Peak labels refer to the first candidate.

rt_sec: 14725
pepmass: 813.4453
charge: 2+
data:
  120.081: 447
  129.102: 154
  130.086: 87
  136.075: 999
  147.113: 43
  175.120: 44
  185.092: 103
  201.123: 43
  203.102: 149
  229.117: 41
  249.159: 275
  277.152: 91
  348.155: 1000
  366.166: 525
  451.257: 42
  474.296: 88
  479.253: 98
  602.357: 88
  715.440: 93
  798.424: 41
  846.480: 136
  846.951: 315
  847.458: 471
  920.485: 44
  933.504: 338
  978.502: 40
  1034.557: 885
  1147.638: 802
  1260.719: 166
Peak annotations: 147.113 is y1 +K; 474.296 is y4 +DVI; 602.357 is y5 +Q; 715.440 is y6 +L; 846.480 is y7 +M; 933.504 is y8 +S; 1034.557 is y9 +T; 1147.638 is y10 +L; 1260.719 is y11 +I; 203.102 is b2 +TT; 366.166 is b3 +Y; 479.253 is b4 +I; 129.102 is y1-H2O; 130.086 is y1-NH3; 185.092 is b2-H2O; 348.155 is b3-H2O; 451.257 is a4; 136.075 is imm(Y)
Plausible peptides: {"TTYILTSMLQDVIK": "confident"}
Calculated mass: 1624.8746 Da; Matched intensity: 76%; Bond coverage: 10 of 13; Protein's organism: Pseudomonas putida; Measured neutral mass: 1624.876 Da; Residues whose order the peaks leave open: D11-I13

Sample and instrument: The sample originates from Pseudomonas putida KT2440. Conditions of this sample: strain: PaW85 (KT2440 isogenic); material: whole cells; genotype: wild type; medium: M9 glucose + casamino acids; time: mid-log phase. The digest was prepared with trypsin. The mass spectrometer was LTQ Orbitrap XL.